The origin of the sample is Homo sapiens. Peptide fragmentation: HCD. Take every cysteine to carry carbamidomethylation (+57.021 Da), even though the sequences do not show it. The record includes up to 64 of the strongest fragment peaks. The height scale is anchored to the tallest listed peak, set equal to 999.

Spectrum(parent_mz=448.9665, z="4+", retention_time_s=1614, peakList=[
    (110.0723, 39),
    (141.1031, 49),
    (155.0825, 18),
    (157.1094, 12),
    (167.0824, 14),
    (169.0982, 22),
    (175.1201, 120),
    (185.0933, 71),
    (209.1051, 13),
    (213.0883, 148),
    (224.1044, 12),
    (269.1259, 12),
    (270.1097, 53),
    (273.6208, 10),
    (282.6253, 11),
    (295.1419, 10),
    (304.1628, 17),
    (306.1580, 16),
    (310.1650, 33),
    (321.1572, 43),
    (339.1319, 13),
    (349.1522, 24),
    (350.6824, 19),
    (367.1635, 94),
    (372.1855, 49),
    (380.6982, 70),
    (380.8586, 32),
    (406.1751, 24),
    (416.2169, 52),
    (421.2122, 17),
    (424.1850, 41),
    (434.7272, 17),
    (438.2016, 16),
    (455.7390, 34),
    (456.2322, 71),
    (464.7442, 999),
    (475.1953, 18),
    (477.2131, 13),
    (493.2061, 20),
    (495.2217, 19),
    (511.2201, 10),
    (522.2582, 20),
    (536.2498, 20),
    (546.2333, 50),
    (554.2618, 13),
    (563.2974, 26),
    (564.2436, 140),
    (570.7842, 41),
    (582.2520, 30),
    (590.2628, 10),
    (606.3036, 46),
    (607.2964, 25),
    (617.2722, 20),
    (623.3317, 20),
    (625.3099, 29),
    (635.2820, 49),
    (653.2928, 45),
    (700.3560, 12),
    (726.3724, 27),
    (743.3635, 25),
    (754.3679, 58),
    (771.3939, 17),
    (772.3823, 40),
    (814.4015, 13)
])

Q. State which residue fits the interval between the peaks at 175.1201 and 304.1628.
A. The observed gap, 129.0427, agrees with the residue mass of glutamate (E), 129.0426.

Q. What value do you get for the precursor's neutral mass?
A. 1791.837 Da; that is (m/z − 1.00728) times 4.

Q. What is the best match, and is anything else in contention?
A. APGPDGSAPDPAHYRER
Chance of being right: 99%

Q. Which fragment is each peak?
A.
110.0723 → H immonium
141.1031 → a2
155.0825 → internal PG
157.1094 → y1-18
169.0982 → b2
175.1201 → y1
185.0933 → internal PD-28
209.1051 → internal AH
213.0883 → internal PD
270.1097 → internal GPD
304.1628 → y2
306.1580 → internal PAH
310.1650 → y7^3
367.1635 → internal PGPD
372.1855 → y5-17^2
380.6982 → y5^2
380.8586 → y9^3
416.2169 → y6^2
424.1850 → internal PGPDG
438.2016 → b5
455.7390 → y7-18^2
456.2322 → y7-17^2
464.7442 → y7^2
477.2131 → b6-18
495.2217 → b6
511.2201 → internal PGPDGS
522.2582 → y8^2
554.2618 → a7
564.2436 → b7-18
570.7842 → y9^2
582.2520 → b7
606.3036 → y10^2
623.3317 → y4
635.2820 → b8-18
653.2928 → b8
743.3635 → y5-17
754.3679 → internal PAHYRE
814.4015 → y6-17